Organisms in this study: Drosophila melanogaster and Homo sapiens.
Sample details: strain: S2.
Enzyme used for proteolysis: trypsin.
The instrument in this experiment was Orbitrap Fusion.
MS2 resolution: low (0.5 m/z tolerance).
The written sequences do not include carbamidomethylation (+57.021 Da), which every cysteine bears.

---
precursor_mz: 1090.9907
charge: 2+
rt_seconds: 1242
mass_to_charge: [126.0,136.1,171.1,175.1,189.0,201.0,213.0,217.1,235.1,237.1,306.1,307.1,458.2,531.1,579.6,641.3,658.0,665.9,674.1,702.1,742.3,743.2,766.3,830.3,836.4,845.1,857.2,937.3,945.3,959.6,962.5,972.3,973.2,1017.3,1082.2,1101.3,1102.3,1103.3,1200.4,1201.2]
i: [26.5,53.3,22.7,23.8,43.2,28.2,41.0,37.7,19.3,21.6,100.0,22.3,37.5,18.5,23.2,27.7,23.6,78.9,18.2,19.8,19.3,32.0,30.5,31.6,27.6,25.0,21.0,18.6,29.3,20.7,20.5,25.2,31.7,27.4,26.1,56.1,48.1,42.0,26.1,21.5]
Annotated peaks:
175.1: y1+
458.2: y3+
658.0: y5+
830.3: y7+
945.3: y8+
962.5: y17++
531.1: b5+
937.3: b8+
641.3: y5-NH3+
742.3: y6-NH3+
1082.2: parent-H2O++
136.1: Imm-Y
First choice: KEASDYQDVEADATAEPWR
Match probability: 90%
PTMs: none
Calculated mass: 2179.9658 Da
Precursor error: +0.5 ppm
Share of listed intensity explained: 26%
Protein match: F-actin-capping protein subunit alpha (cpa, Q9W2N0)
Location: 101-119
Species: Drosophila melanogaster
Order taken from the database: K1-E2, A3-D5, Y6-D8, V9-A11, A13-T14, A15-E16, P17-W18